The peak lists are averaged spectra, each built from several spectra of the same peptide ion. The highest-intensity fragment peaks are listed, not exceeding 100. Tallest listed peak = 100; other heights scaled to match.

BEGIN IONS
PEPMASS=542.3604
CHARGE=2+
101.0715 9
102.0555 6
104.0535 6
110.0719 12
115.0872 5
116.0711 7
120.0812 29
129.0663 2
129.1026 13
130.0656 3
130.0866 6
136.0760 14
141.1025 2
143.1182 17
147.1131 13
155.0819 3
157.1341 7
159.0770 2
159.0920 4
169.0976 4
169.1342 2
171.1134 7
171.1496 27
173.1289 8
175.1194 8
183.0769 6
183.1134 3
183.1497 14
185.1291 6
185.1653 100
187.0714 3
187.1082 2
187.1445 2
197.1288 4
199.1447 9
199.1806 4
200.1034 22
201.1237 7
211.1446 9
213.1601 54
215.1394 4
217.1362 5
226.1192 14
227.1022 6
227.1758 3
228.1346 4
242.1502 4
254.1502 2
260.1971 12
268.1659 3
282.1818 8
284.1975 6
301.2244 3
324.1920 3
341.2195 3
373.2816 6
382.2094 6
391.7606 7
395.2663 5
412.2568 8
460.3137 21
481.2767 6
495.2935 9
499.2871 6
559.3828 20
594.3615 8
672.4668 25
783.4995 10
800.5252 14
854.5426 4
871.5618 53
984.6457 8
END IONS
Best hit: VLAQIVSILK
How sure: 0.99
Modifications: none | Molecular formula: C51H94N12O13 | Calculated mass: 1082.7063 Da | Matched intensity: 61% | Bonds covered: 9 of 9
Explained peaks: immonium Q at 101.0715, y1-H2O at 129.1026, y1-NH3 at 130.0866, y1 at 147.1131, internal LA-CO at 157.1341, internal VS-H2O at 169.0976, internal SI-CO at 173.1289, internal SI-H2O at 183.1134, internal LA at 185.1291, a2 at 185.1653, internal VS at 187.1082, internal IL-CO at 199.1806, internal AQ at 200.1034, internal SI at 201.1237, b2 at 213.1601, internal IL at 227.1758, internal QI at 242.1502, y2 at 260.1971, b3 at 284.1975, internal QIV at 341.2195, y3 at 373.2816, y7-H2O(2+) at 391.7606, b4 at 412.2568, y4 at 460.3137, y5 at 559.3828, y6 at 672.4668, y7-NH3 at 783.4995, y7 at 800.5252, y8-NH3 at 854.5426, y8 at 871.5618, y9 at 984.6457

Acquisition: The sample comes from Escherichia coli. Fragmentation was carried out by HCD.